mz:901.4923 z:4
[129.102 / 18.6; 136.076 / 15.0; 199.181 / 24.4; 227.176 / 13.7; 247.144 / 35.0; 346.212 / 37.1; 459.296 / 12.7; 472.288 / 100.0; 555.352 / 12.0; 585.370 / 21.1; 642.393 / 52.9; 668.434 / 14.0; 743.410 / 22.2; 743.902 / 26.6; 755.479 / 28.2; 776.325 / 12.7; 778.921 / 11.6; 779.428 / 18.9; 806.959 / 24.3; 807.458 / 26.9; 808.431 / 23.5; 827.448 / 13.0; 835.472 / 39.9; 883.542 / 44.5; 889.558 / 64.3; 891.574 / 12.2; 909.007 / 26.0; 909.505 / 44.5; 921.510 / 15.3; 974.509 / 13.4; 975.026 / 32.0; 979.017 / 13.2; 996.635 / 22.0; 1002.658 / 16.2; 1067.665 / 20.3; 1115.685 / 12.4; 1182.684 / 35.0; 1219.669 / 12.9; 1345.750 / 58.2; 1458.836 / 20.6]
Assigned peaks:
129.102	y(1)-18
136.076	imm. Y
199.181	a(2)
227.176	b(2)
555.352	b(5)
668.434	b(6)
743.410	b(13)^2+
778.921	b(14)^2+
779.428	b(14)^2+ iso1
806.959	y(15)^2+
807.458	y(15)^2+ iso1
835.472	y(16)^2+
889.558	y(8)
909.007	y(17)^2+
909.505	y(17)^2+ iso1
974.509	y(18)^2+
Candidate peptides:
- LISLQLIKNDMTDAVMFGPDGNNLLPAAVLYKK, fairly confident, 90%
Modifications: none | Theoretical neutral mass: 3601.9252 Da | Bonds covered: 10 of 32 | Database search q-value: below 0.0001 | Species: Cellulophaga lytica | Precursor neutral mass: 3601.940 Da

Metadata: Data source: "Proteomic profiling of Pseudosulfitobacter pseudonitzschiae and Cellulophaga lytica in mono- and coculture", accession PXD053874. Species listed for the study: Cellulophaga lytica and Pseudosulfitobacter pseudonitzschiae. Conditions of this sample: material: cells from agar colonies; medium: RMAR agar (1.2% agar). Digestion was done with trypsin. For these measurements the instrument was Orbitrap Exploris 480 and fragmentation was done by HCD.